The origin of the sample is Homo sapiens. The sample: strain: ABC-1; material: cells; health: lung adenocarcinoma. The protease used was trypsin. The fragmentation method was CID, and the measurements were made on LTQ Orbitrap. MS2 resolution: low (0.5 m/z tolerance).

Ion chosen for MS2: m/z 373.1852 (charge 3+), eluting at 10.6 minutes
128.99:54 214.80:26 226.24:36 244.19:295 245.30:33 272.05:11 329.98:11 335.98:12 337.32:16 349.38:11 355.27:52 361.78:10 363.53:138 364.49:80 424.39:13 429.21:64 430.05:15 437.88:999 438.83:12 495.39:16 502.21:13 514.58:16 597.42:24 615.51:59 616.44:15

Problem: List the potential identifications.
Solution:
1) KDEEKEDPK, 98%

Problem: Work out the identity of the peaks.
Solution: y1-18 128.99 | y2 or b2 244.19 | b3-18 355.27 | y7(2+) or b7(2+) 437.88

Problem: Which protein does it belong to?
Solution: Nucleosome assembly protein 1-like 1 (NAP1L1, P55209), residues 157 to 165.

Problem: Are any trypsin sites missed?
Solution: Missed after K1 and K5; count 2.